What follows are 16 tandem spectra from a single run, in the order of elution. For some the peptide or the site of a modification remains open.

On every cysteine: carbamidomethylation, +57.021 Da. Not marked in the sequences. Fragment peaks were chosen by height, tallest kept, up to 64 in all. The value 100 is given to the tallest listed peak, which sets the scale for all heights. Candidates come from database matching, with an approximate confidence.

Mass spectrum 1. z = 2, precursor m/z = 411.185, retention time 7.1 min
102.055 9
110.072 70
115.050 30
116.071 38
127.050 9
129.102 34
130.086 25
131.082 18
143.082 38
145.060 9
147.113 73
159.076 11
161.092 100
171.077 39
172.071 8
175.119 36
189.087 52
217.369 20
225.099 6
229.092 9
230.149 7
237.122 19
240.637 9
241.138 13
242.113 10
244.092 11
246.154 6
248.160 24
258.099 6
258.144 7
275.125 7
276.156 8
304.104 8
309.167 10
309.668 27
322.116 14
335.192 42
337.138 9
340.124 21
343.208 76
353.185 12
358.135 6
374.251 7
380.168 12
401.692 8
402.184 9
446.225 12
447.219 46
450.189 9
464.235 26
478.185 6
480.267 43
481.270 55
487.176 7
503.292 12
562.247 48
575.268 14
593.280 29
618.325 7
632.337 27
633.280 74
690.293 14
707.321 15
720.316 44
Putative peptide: no peptide assigned

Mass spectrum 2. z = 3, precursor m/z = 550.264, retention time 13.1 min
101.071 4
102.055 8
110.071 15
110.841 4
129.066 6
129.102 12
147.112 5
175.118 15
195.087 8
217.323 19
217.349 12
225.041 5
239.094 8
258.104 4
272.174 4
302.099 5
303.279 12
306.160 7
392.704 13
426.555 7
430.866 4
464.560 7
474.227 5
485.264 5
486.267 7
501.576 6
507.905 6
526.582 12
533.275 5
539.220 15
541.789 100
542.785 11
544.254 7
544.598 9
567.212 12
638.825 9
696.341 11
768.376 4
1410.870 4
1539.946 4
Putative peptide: no confident match

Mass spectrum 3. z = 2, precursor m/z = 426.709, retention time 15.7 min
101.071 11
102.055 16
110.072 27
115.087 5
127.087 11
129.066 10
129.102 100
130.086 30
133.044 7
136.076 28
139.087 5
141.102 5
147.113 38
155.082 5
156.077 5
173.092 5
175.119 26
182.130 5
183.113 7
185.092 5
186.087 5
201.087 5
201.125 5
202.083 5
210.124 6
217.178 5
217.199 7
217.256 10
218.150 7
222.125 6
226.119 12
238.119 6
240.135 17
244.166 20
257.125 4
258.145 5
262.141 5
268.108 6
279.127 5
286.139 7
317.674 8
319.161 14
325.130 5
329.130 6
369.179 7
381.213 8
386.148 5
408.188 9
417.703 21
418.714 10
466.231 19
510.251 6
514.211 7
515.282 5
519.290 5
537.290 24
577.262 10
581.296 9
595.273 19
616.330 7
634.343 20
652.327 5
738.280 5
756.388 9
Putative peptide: EKEFGDK, 0.90
Mods: none; Elemental formula: C37H57N9O14; Taxon: Homo sapiens; Residues the ladder does not order: E1-K2
Annotation:
101.071 11 unknown
102.055 16 a1
110.072 27 unknown
115.087 5 unknown
127.087 11 unknown
129.066 10 unknown
129.102 100 y1-H2O
130.086 30 y1-NH3
133.044 7 unknown
136.076 28 unknown
139.087 5 unknown
141.102 5 unknown
147.113 38 y1
155.082 5 unknown
156.077 5 unknown
173.092 5 unknown
175.119 26 unknown
182.130 5 unknown
183.113 7 unknown
185.092 5 unknown
186.087 5 unknown
201.087 5 unknown
201.125 5 unknown
202.083 5 unknown
210.124 6 unknown
217.178 5 unknown
217.199 7 unknown
217.256 10 unknown
218.150 7 unknown
222.125 6 unknown
226.119 12 unknown
238.119 6 unknown
240.135 17 b2-H2O
244.166 20 unknown
257.125 4 unknown
258.145 5 b2
262.141 5 y2
268.108 6 unknown
279.127 5 unknown
286.139 7 unknown
317.674 8 unknown
319.161 14 y3
325.130 5 unknown
329.130 6 unknown
369.179 7 b3-H2O
381.213 8 unknown
386.148 5 unknown
408.188 9 unknown
417.703 21 precursor-H2O(2+)
418.714 10 unknown
466.231 19 y4
510.251 6 unknown
514.211 7 unknown
515.282 5 unknown
519.290 5 unknown
537.290 24 unknown
577.262 10 y5-H2O
581.296 9 unknown
595.273 19 y5
616.330 7 unknown
634.343 20 unknown
652.327 5 unknown
738.280 5 unknown
756.388 9 unknown

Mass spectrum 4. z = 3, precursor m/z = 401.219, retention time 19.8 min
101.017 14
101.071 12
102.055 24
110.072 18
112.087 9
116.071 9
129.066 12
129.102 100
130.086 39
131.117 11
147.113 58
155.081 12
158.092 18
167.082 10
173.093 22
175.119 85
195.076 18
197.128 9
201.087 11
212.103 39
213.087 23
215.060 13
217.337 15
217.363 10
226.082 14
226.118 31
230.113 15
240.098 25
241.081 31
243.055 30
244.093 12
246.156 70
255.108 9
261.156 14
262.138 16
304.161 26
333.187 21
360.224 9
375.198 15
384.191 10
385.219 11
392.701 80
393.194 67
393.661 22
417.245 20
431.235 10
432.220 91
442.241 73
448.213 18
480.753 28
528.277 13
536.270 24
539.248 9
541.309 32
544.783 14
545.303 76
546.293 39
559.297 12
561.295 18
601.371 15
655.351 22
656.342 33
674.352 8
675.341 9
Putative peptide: QLTEELQNVK, 0.55
Annotation:
101.017 14 unknown
101.071 12 a1
102.055 24 immonium E
110.072 18 unknown
112.087 9 unknown
116.071 9 unknown
129.066 12 unknown
129.102 100 y1-H2O
130.086 39 y1-NH3
131.117 11 unknown
147.113 58 y1
155.081 12 unknown
158.092 18 unknown
167.082 10 unknown
173.093 22 unknown
175.119 85 unknown
195.076 18 unknown
197.128 9 unknown
201.087 11 unknown
212.103 39 unknown
213.087 23 unknown
215.060 13 unknown
217.337 15 unknown
217.363 10 unknown
226.082 14 unknown
226.118 31 unknown
230.113 15 unknown
240.098 25 unknown
241.081 31 unknown
243.055 30 unknown
244.093 12 unknown
246.156 70 unknown
255.108 9 unknown
261.156 14 unknown
262.138 16 unknown
304.161 26 unknown
333.187 21 unknown
360.224 9 y3
375.198 15 unknown
384.191 10 unknown
385.219 11 unknown
392.701 80 unknown
393.194 67 unknown
393.661 22 unknown
417.245 20 unknown
431.235 10 unknown
432.220 91 unknown
442.241 73 unknown
448.213 18 unknown
480.753 28 y8(2+)
528.277 13 unknown
536.270 24 unknown
539.248 9 unknown
541.309 32 unknown
544.783 14 unknown
545.303 76 unknown
546.293 39 unknown
559.297 12 unknown
561.295 18 unknown
601.371 15 y5
655.351 22 unknown
656.342 33 unknown
674.352 8 unknown
675.341 9 unknown

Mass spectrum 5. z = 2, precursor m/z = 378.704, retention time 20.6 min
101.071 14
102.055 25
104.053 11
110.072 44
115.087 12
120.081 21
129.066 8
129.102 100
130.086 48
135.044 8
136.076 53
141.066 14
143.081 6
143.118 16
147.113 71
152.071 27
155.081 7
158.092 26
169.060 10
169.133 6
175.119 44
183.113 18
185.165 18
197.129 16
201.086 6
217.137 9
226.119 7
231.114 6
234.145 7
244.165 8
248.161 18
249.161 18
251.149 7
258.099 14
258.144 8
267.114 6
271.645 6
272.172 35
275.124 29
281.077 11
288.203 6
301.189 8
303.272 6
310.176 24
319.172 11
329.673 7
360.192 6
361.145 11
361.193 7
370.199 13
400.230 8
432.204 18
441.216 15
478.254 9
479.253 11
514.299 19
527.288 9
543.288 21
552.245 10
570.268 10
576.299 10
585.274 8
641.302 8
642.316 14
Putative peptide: no reliable match

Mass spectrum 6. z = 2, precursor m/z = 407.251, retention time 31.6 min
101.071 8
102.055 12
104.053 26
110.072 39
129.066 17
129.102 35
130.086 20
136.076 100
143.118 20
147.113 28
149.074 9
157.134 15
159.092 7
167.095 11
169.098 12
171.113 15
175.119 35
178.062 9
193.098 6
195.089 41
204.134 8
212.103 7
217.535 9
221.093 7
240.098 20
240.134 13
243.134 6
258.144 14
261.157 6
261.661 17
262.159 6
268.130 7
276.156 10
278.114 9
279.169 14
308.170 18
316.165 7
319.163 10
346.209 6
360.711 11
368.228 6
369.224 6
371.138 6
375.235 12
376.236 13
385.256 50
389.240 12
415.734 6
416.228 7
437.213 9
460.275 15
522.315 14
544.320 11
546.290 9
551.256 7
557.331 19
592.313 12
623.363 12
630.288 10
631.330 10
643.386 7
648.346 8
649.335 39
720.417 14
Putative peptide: unassigned
A peptide near this m/z would explain some peaks: GHLENNPALEK [z=3] - 147.113: y1; 195.089: b2; 276.156: y2; 308.170: b3; 389.240: y3; 437.213: b4; 460.275: y4; 551.256: b5; 557.331: y5

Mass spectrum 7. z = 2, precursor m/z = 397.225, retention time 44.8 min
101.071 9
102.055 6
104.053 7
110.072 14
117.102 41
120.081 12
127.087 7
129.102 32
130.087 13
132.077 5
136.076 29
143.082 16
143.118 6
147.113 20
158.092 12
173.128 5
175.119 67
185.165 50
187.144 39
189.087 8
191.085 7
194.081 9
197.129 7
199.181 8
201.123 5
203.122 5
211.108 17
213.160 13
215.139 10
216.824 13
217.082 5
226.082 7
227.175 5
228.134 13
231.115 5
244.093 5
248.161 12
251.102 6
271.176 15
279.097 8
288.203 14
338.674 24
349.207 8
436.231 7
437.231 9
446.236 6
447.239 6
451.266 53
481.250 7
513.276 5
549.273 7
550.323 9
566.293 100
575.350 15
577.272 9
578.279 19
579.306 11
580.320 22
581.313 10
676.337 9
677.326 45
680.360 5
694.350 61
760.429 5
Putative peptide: no confident match

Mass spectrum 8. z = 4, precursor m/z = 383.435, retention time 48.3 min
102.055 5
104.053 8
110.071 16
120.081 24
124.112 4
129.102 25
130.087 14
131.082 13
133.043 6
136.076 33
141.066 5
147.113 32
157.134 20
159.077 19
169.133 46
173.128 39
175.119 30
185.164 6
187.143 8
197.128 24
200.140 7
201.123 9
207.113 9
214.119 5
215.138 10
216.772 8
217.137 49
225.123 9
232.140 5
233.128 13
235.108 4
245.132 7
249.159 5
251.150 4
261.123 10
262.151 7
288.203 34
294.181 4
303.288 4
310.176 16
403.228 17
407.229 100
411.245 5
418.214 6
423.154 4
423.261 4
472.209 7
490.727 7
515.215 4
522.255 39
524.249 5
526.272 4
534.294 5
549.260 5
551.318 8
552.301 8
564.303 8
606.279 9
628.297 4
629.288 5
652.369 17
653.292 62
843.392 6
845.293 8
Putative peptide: unassigned

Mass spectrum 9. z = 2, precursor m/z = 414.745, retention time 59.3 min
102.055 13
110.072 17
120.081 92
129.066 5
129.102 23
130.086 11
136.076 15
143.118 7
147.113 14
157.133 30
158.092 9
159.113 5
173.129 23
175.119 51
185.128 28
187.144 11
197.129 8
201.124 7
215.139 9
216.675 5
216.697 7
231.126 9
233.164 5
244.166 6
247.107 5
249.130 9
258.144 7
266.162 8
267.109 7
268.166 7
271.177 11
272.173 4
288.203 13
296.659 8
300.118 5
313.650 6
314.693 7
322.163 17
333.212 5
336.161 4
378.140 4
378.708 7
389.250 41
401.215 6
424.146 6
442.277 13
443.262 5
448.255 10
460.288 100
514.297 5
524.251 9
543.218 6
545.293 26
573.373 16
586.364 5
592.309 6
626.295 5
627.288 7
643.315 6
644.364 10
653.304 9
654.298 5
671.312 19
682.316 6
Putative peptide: ALVPDSVK, 0.55
Annotation:
102.055 13 unknown
110.072 17 unknown
120.081 92 unknown
129.066 5 unknown
129.102 23 y1-H2O
130.086 11 y1-NH3
136.076 15 unknown
143.118 7 unknown
147.113 14 y1
157.133 30 a2
158.092 9 unknown
159.113 5 unknown
173.129 23 unknown
175.119 51 unknown
185.128 28 b2
187.144 11 unknown
197.129 8 unknown
201.124 7 unknown
215.139 9 unknown
216.675 5 unknown
216.697 7 unknown
231.126 9 unknown
233.164 5 unknown
244.166 6 unknown
247.107 5 unknown
249.130 9 unknown
258.144 7 unknown
266.162 8 unknown
267.109 7 unknown
268.166 7 unknown
271.177 11 unknown
272.173 4 unknown
288.203 13 unknown
296.659 8 unknown
300.118 5 unknown
313.650 6 unknown
314.693 7 unknown
322.163 17 unknown
333.212 5 y3
336.161 4 unknown
378.140 4 unknown
378.708 7 unknown
389.250 41 unknown
401.215 6 unknown
424.146 6 unknown
442.277 13 unknown
443.262 5 unknown
448.255 10 unknown
460.288 100 unknown
514.297 5 unknown
524.251 9 unknown
543.218 6 unknown
545.293 26 y5
573.373 16 unknown
586.364 5 unknown
592.309 6 unknown
626.295 5 unknown
627.288 7 unknown
643.315 6 unknown
644.364 10 y6
653.304 9 unknown
654.298 5 unknown
671.312 19 unknown
682.316 6 unknown
Probable co-eluting peptide: KHEEFIATIR [z=3] - 175.119: y1; 266.162: b2; 288.203: y2; 389.250: y3; 460.288: y4; 573.373: y5; 671.312: b5

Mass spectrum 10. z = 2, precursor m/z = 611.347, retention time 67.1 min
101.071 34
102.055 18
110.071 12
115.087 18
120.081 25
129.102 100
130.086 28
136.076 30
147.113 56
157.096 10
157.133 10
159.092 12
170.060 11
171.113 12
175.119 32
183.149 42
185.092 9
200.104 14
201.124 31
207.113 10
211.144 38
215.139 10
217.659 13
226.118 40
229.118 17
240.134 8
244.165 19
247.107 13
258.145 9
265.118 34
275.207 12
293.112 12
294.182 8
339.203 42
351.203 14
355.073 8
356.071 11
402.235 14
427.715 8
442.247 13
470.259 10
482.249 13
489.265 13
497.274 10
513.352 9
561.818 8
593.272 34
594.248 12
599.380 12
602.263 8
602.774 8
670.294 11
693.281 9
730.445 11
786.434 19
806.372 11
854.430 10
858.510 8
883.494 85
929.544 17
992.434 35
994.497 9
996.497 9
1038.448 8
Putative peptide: not identified

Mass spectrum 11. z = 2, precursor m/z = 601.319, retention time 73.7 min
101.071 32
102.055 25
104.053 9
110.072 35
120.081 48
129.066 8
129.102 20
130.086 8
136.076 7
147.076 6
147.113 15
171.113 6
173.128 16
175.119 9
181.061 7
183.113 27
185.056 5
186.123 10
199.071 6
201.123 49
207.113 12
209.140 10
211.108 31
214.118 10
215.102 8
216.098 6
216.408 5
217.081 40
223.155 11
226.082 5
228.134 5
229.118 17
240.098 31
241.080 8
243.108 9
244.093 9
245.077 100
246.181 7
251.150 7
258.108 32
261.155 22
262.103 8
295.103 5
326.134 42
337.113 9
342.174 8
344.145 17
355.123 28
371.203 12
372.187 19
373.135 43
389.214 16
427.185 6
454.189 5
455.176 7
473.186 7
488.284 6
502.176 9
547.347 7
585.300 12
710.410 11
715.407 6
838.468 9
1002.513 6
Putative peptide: FSQQYSTIVK at M+1, 0.85
Mods: none; Elemental formula: C55H85N13O17; Residues the ladder does not order: F1-Q3, S6-I8
Annotation:
101.071 32 immonium Q
102.055 25 unknown
104.053 9 unknown
110.072 35 unknown
120.081 48 immonium F
129.066 8 unknown
129.102 20 y1-H2O
130.086 8 y1-NH3
136.076 7 immonium Y
147.076 6 unknown
147.113 15 y1
171.113 6 unknown
173.128 16 unknown
175.119 9 unknown
181.061 7 unknown
183.113 27 unknown
185.056 5 unknown
186.123 10 unknown
199.071 6 unknown
201.123 49 unknown
207.113 12 a2
209.140 10 unknown
211.108 31 unknown
214.118 10 unknown
215.102 8 unknown
216.098 6 unknown
216.408 5 unknown
217.081 40 unknown
223.155 11 unknown
226.082 5 unknown
228.134 5 unknown
229.118 17 unknown
240.098 31 unknown
241.080 8 unknown
243.108 9 unknown
244.093 9 unknown
245.077 100 unknown
246.181 7 y2
251.150 7 unknown
258.108 32 unknown
261.155 22 unknown
262.103 8 unknown
295.103 5 unknown
326.134 42 unknown
337.113 9 unknown
342.174 8 unknown
344.145 17 unknown
355.123 28 unknown
371.203 12 unknown
372.187 19 unknown
373.135 43 unknown
389.214 16 unknown
427.185 6 unknown
454.189 5 unknown
455.176 7 unknown
473.186 7 unknown
488.284 6 unknown
502.176 9 unknown
547.347 7 y5
585.300 12 unknown
710.410 11 y6
715.407 6 unknown
838.468 9 y7
1002.513 6 unknown

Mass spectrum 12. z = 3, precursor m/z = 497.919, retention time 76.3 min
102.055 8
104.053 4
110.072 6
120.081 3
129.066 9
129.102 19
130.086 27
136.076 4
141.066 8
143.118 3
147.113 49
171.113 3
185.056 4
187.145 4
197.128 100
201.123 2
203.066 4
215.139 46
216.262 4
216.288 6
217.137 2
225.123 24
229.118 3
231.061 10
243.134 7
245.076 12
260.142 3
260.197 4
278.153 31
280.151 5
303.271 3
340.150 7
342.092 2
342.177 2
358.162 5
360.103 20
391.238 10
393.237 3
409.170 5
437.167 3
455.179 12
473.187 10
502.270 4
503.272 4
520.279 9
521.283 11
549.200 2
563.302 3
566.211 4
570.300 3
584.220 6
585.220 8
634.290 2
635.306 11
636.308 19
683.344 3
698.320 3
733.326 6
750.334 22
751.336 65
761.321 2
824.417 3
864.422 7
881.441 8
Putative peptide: none found
A peptide near this m/z would explain some peaks: ELDDELMK [z=2] - 147.113: y1; 243.134: b2; 278.153: y2; 358.162: b3; 391.238: y3; 473.187: b4; 520.279: y4; 635.306: y5; 750.334: y6

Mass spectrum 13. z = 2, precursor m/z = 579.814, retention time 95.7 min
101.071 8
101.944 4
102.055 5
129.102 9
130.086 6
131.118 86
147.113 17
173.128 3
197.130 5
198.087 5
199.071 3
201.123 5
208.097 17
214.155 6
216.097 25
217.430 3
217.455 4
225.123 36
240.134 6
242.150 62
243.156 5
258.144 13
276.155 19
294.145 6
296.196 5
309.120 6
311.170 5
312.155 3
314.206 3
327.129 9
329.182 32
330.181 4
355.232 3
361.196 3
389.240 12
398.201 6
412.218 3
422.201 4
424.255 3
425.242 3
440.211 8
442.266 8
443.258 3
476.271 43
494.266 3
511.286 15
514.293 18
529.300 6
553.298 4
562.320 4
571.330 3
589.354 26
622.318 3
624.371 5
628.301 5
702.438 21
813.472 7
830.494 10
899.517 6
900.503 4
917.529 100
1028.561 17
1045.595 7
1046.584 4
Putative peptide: unassigned
A peptide near this m/z would explain some peaks: LQSQLLSLEK [z=2] - 147.113: y1; 242.150: b2; 276.155: y2; 329.182: b3; 389.240: y3; 476.271: y4; 589.354: y5; 702.438: y6; 830.494: y7; 917.529: y8; 1045.595: y9

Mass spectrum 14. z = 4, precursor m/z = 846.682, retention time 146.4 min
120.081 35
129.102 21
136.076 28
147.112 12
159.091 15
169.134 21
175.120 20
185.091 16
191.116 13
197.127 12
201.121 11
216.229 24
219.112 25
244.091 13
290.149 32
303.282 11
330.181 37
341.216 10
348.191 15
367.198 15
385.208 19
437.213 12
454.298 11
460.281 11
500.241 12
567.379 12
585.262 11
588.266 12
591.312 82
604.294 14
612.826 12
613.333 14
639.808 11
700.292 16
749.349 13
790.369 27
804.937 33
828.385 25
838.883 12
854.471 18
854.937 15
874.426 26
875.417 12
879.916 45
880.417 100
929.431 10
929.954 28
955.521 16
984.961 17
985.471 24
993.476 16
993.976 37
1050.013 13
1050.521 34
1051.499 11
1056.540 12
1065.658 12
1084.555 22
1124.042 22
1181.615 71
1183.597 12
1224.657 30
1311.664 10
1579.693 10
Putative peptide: ENIATHHLYQAWDPVPSLSPATTGALISHEK, 0.90
Mods: none; Elemental formula: C152H231N41O47; Taxon: Homo sapiens; Residues the ladder does not order: E1-N2, I3-Q10, W12-D13, P16-L18, P20-T22, G24-L26, S28-E30
Annotation:
120.081 35 unknown
129.102 21 y1-H2O
136.076 28 immonium Y
147.112 12 y1
159.091 15 immonium W
169.134 21 unknown
175.120 20 unknown
185.091 16 unknown
191.116 13 unknown
197.127 12 unknown
201.121 11 unknown
216.229 24 unknown
219.112 25 unknown
244.091 13 b2
290.149 32 unknown
303.282 11 unknown
330.181 37 unknown
341.216 10 unknown
348.191 15 unknown
367.198 15 unknown
385.208 19 internal PSLS
437.213 12 unknown
454.298 11 unknown
460.281 11 unknown
500.241 12 y4
567.379 12 unknown
585.262 11 unknown
588.266 12 unknown
591.312 82 unknown
604.294 14 b10(2+)
612.826 12 y12(2+)
613.333 14 y5
639.808 11 b11(2+)
700.292 16 unknown
749.349 13 unknown
790.369 27 b13(2+)
804.937 33 y16(2+)
828.385 25 unknown
838.883 12 b14(2+)
854.471 18 y8
854.937 15 unknown
874.426 26 unknown
875.417 12 unknown
879.916 45 b15-NH3(2+)
880.417 100 unknown
929.431 10 unknown
929.954 28 unknown
955.521 16 y9
984.961 17 unknown
985.471 24 unknown
993.476 16 unknown
993.976 37 unknown
1050.013 13 unknown
1050.521 34 unknown
1051.499 11 unknown
1056.540 12 unknown
1065.658 12 unknown
1084.555 22 unknown
1124.042 22 unknown
1181.615 71 unknown
1183.597 12 unknown
1224.657 30 y12
1311.664 10 y13
1579.693 10 unknown

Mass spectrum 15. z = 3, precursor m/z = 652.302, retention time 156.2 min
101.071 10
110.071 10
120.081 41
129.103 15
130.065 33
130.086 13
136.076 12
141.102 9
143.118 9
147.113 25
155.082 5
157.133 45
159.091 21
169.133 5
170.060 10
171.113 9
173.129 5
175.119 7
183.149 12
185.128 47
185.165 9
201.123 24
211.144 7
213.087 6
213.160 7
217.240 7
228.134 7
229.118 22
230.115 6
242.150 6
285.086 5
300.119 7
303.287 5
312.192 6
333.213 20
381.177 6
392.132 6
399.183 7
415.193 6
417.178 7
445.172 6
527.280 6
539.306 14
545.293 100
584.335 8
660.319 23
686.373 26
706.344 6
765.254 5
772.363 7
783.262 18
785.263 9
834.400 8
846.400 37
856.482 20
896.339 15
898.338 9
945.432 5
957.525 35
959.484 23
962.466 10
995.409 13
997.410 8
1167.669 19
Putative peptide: unidentified
A peptide near this m/z would explain some peaks: QADFVQTPITGIFGGHIR [z=3] - 175.119: y1; 539.306: y5; 686.373: y6; 856.482: y8; 957.525: y9; 1167.669: y11

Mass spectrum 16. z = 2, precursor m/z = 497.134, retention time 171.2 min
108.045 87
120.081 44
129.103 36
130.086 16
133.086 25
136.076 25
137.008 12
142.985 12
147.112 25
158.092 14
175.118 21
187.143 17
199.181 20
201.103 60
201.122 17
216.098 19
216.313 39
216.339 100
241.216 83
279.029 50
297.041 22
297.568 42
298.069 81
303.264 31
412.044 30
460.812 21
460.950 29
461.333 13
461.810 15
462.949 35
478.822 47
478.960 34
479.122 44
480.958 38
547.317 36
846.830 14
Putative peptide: no confident match

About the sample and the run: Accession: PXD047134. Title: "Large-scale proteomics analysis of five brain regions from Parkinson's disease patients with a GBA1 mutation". The sample material stems from Homo sapiens. Conditions of this sample: material: brain tissue; clinical group: idiopathic Parkinson's disease. The peptides come from proteins digested with trypsin. Recorded with HCD fragmentation (instrument: Q Exactive HF).